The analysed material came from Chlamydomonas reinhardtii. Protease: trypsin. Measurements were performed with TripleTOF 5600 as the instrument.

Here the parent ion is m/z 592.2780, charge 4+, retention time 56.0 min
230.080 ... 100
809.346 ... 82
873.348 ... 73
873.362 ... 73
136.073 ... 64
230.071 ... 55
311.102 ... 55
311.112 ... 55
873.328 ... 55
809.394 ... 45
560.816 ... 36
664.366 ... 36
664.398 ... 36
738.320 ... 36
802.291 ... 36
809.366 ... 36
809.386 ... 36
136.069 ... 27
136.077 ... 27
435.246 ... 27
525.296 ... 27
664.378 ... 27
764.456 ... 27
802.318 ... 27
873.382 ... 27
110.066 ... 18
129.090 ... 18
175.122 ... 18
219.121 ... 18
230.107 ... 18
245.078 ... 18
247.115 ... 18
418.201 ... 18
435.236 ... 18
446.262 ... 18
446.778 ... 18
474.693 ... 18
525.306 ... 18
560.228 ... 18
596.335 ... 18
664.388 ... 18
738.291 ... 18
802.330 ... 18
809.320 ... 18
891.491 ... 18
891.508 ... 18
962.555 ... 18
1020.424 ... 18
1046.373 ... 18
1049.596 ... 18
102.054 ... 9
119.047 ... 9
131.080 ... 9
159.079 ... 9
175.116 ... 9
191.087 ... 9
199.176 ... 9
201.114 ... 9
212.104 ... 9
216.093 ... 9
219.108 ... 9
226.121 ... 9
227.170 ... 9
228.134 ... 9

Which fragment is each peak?
Y immonium = 136.077, y1 = 175.122, y3 = 435.236, y8(2+) = 446.262, y10(2+) = 525.296, y11(2+) = 560.816, y12(2+) = 596.335, y5 = 664.378, b6 = 802.291, y8 = 891.508, y9 = 962.555, b8 = 1046.373, y10 = 1049.596

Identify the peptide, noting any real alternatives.
1. LLM[Oxidation]NS[Phospho]M[Oxidation]EDEAASAGAVTKPYR (99%)

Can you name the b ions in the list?
b6 and b8.

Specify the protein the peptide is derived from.
ATP phosphoribosyltransferase (CHLRE_09g410650v5, A0A2K3DFM2), residues 53 to 73.

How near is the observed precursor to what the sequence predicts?
The calculated value is m/z 592.2656, and the resulting error is +21.0 ppm.